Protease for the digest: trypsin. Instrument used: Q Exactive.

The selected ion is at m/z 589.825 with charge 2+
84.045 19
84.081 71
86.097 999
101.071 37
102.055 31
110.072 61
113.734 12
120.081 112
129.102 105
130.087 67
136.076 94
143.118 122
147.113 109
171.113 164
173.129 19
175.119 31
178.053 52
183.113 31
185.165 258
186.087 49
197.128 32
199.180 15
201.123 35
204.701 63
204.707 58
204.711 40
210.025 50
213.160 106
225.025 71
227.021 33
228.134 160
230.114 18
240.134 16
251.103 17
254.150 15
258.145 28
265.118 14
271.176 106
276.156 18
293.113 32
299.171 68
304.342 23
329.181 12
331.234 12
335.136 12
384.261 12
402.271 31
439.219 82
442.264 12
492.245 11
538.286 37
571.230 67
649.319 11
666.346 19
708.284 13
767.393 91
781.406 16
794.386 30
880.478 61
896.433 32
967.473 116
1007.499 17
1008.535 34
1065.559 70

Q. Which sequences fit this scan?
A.
#1 LGGALTQVYEK (99%)

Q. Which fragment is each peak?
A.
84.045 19 imm E-H2O
84.081 71 imm K-NH3
86.097 999 imm L/I
101.071 37 imm Q
102.055 31 imm E
110.072 61 ?
113.734 12 ?
120.081 112 ?
129.102 105 y1-H2O
130.087 67 y1-NH3
136.076 94 imm Y
143.118 122 a2
147.113 109 y1
171.113 164 b2
173.129 19 ?
175.119 31 ?
178.053 52 ?
183.113 31 ?
185.165 258 ?
186.087 49 int GGA
197.128 32 ?
199.180 15 ?
201.123 35 ?
204.701 63 ?
204.707 58 ?
204.711 40 ?
210.025 50 ?
213.160 106 ?
225.025 71 ?
227.021 33 ?
228.134 160 b3
230.114 18 int TQ
240.134 16 ?
251.103 17 ?
254.150 15 ?
258.145 28 y2-H2O
265.118 14 int YE-CO
271.176 106 a4
276.156 18 y2
293.113 32 int YE
299.171 68 b4
304.342 23 ?
329.181 12 int TQV
331.234 12 ?
335.136 12 ?
384.261 12 ?
402.271 31 ?
439.219 82 y3
442.264 12 int LTQV
492.245 11 int TQVY
538.286 37 y4
571.230 67 ?
649.319 11 y5-NH3
666.346 19 y5
708.284 13 ?
767.393 91 y6
781.406 16 ?
794.386 30 ?
880.478 61 y7
896.433 32 ?
967.473 116 ?
1007.499 17 ?
1008.535 34 y9
1065.559 70 y10

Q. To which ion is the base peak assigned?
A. m/z: 86.097 | Ion: imm L/I | Description: the immonium ion of leucine or isoleucine

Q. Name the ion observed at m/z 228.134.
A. The ion at m/z 228.134 is b3, corresponding to the first 3 residues (LGG), charge 1+.

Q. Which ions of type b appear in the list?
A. b2, b3 and b4.